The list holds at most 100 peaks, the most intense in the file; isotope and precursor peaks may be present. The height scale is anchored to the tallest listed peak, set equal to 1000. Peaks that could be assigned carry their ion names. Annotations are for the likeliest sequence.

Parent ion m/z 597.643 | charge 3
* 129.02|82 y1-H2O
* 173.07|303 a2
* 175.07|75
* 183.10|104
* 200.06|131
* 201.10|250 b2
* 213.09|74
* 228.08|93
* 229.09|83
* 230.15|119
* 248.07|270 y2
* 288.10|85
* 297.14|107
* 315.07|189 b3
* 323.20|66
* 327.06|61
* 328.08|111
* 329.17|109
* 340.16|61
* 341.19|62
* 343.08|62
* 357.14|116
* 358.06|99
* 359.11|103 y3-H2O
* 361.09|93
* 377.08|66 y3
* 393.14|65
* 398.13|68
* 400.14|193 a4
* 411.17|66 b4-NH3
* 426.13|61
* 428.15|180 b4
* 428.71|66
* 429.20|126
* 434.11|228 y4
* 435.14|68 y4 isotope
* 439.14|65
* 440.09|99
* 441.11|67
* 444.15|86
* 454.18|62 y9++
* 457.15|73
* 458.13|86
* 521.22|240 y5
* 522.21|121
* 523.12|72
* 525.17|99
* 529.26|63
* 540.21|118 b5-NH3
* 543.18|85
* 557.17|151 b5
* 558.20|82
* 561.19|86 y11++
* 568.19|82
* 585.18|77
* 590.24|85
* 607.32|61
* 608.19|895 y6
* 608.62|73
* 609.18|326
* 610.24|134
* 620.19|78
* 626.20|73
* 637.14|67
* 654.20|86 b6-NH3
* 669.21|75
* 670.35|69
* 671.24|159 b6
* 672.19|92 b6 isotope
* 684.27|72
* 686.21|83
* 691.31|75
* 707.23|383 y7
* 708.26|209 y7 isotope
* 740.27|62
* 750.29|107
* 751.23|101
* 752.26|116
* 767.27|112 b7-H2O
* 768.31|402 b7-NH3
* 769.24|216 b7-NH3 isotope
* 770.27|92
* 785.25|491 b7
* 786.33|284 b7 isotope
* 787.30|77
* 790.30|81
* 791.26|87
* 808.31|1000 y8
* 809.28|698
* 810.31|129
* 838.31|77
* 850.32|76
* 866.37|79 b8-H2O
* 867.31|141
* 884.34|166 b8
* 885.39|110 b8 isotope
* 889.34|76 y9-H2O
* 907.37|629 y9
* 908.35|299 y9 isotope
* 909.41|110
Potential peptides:
1. VTNIENNVVTVSSGETK [99%]
PTMs: none
Chemical formula: C74H127N21O30
Cleavages seen: 14 of 16
From protein: NADH:ubiquinone reductase (non-electrogenic) (Tery_2062, Q113M1)
Location: 245-261
Residues the ladder does not order: V1-T2, T16-K17

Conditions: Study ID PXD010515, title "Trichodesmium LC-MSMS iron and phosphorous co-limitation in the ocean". The sample was obtained from Trichodesmium erythraeum IMS101. The sample: strain: IMS101. Protease used: trypsin. MS used: Orbitrap Fusion. Expect fragment mass errors of up to 0.5 m/z.